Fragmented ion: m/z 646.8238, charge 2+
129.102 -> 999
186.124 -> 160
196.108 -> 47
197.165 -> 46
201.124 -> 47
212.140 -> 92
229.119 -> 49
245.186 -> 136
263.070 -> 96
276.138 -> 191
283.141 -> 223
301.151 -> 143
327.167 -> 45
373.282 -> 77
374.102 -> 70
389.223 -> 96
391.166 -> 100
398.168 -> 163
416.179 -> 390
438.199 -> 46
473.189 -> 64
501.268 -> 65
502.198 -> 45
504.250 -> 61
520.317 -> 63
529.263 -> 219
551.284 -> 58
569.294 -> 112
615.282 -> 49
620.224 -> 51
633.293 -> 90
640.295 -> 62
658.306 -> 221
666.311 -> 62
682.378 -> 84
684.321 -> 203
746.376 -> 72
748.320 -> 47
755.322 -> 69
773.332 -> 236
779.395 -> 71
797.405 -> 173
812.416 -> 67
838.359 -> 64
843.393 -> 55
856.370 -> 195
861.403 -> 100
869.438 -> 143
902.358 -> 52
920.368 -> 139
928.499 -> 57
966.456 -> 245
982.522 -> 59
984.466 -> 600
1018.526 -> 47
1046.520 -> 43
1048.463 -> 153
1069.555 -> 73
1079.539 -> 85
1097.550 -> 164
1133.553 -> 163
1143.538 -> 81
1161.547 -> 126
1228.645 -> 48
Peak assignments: {"245.186": "y(2)", "373.282": "y(3)", "520.317": "y(4)", "301.151": "b(3)", "416.179": "b(4)", "529.263": "b(5)", "658.306": "b(6)", "773.332": "b(7)", "920.368": "b(8)", "1048.463": "b(9)", "1161.547": "b(10)", "746.376": "y(6)-H2O", "928.499": "y(8)-CH4SO", "283.141": "b(3)-H2O", "398.168": "b(4)-H2O", "640.295": "b(6)-H2O", "755.322": "b(7)-H2O", "856.370": "b(8)-CH4SO", "902.358": "b(8)-H2O", "984.466": "b(9)-CH4SO", "1097.550": "b(10)-CH4SO", "1143.538": "b(10)-H2O", "501.268": "a(5)", "1133.553": "a(10)", "389.223": "int. M(+15.99)KI", "391.166": "int. DM(+15.99)K", "473.189": "int. DLED", "504.250": "int. DM(+15.99)KI"}
Sequences that fit:
  DGKDLEDM(+15.99)KIL | almost certain
Modifications: oxidation on M8; Chemical formula: C54H93N13O21S; Monoisotopic mass: 1291.6330 Da; Error: +0.1 ppm; Intensity explained: 51%; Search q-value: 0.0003; Source protein: Probable aconitate hydratase, mitochondrial (aco-2, P34455); Taxon: Caenorhabditis elegans; Observed mass: 1291.633 Da; Order not fixed by the main ion series: D1-K3

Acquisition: Sample from Caenorhabditis elegans. Sample details: strain: syp-4::ha(ie29); gfp::cosa-1(meIs8); genotype: HA-tagged SYP-4, GFP-tagged COSA-1; material: meiotic nuclei from germline; time: young adult (48 hours after L1); medium: peptone-enriched nematode growth medium with E. coli OP50; treatment: bait: anti-HA antibody (SYP-4::HA); extract: anti-HA immunoprecipitation, in-gel digestion. The digestion used chymotrypsin.